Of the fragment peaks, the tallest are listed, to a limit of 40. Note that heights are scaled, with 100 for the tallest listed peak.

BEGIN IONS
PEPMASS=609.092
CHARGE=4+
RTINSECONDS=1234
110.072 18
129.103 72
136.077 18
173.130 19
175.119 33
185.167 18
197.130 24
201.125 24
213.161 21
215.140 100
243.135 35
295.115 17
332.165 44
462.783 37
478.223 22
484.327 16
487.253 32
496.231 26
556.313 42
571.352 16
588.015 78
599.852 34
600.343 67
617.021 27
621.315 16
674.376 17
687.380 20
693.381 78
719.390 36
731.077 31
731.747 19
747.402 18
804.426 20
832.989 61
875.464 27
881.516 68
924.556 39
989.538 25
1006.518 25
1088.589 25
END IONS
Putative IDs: {"EILGGDSPPLQHKHPETLPLVR": 0.90}
Mods: none; Molecular formula: C109H177N31O32; Calculated monoisotopic mass: 2432.3176 Da; Intensity explained: 50%; Cleavages seen: 9 of 21; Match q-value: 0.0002; From protein: Glycosyl transferase, family 1 (DEACI_0194, A0A8S0W1M8); Position in protein: 139-160; Protein's organism: Acididesulfobacillus acetoxydans; Neutral mass: 2432.339 Da
Peak labels:
y1+	175.119
y4+	484.327
y8+	924.556
y8++	462.783
y14++	832.989
y15++	881.516
y15+++	588.015
y16+++	617.021
y18+++	674.376
y19+++	693.381
y20+++	731.077
b2+	243.135
a2+	215.140
LV-CO internal	185.167
LV internal	213.161
imm. H	110.072

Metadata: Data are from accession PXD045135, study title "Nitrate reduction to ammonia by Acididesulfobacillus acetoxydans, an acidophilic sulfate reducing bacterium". Derived from Acididesulfobacillus acetoxydans. Recorded for this sample: strain: DSM 29876; material: cells; medium: anoxic basal medium with glycerol and yeast extract; time: mid-exponential phase; treatment: nitrate as electron acceptor (20 mM nitrate). Digestion: trypsin. For these measurements the instrument was Orbitrap Exploris 480 and fragmentation was done by HCD.